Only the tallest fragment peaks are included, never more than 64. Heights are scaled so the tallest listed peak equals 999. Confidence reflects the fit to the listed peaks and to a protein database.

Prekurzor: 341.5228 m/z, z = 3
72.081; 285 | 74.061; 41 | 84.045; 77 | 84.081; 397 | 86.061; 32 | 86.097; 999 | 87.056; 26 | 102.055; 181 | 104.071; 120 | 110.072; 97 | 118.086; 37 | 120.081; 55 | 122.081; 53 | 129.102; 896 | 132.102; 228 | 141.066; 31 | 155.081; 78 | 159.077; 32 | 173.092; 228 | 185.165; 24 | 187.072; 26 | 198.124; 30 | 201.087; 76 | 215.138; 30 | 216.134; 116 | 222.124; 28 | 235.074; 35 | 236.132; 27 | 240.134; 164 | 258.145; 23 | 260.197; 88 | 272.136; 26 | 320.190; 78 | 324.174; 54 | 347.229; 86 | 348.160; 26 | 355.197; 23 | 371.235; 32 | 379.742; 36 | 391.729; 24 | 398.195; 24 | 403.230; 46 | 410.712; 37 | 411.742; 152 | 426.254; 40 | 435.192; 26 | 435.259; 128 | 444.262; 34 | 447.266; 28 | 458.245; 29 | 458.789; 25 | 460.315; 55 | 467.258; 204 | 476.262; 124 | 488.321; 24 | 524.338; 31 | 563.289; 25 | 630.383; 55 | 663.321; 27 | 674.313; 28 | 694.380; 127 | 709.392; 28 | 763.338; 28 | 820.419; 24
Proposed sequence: AEKSM(ox)LSKL (prob. 99%)
Modified residues: oxidation on M5
Chemical formula: C43H79N11O15S
Calculated mass: 1021.5478 Da
Error: -1.2 ppm
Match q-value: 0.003
Measured neutral mass: 1021.547 Da
Order not fixed by the main ion series: S4-M5
Annotation: y1 (132.102), y2 (260.197), y3 (347.229), y4 (460.315), y6 (694.380), y7++ (411.742), y8++ (476.262), b2 (201.087), y6-CH4SO (630.383), y7-CH4SO++ (379.742), y7-NH3++ (403.230), y8-CH4SO++ (444.262), y8-H2O++ (467.258), a2 (173.092), p-CH4SO+++ (320.190), int(SM(ox)L) (348.160), int(SM(ox)LS) (435.192), Imm-E-H2O (84.045), Imm-K-NH3 (84.081), Imm-L/I (86.097), Imm-E (102.055)

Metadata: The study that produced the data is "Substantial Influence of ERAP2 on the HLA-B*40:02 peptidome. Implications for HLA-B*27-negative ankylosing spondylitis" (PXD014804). Origin (species): Homo sapiens. Experimental condition: strain: HMy2.C1R transfected with HLA-B*40:02; material: B lymphoblastoid cells; extract: HLA class I-bound peptides (W6/32 immunoaffinity, acid elution). Digestion enzyme: none used. MS2 spectra: HCD, acquired on Q Exactive.